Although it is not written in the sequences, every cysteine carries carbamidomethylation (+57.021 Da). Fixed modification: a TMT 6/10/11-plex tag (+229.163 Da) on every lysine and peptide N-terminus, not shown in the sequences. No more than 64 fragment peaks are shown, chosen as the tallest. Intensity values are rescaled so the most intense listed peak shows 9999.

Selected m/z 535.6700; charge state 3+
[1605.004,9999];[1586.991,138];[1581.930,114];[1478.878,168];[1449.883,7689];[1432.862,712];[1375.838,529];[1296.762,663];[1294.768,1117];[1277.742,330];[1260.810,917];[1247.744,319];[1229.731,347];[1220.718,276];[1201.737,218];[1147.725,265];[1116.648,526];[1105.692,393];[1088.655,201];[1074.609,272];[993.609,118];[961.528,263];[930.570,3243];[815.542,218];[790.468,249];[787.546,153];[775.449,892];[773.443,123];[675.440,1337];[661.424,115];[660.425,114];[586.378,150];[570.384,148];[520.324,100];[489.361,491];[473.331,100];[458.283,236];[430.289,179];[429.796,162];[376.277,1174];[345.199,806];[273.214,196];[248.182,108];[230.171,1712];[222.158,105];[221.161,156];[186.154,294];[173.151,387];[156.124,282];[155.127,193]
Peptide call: DIKDWLK
Match confidence: 99%
Modifications: only the fixed ones
Formula: C67[13C]12H128N13[15N]3O18
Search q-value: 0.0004
Observed mass: 1603.988 Da
Annotation:
1605.00,parent
930.57,b4
230.17,whole tag
675.44,y3
376.28,y1
1260.81,y6
345.20,b1
1116.65,b5
489.36,y2
1229.73,b6
1147.73,y5
790.47,y4
458.28,b2
1201.74,a6
815.54,b3
1088.66,a5
430.29,a2
787.55,a3
586.38,int. IKD
773.44,y4-NH3

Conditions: The sample was prepared from Cupriavidus necator H16. Experimental condition: strain: H16; material: cells. enzyme=trypsin. Acquired on Q Exactive. Processing: isotope clusters collapsed and converted to charge 1; other peaks left as measured.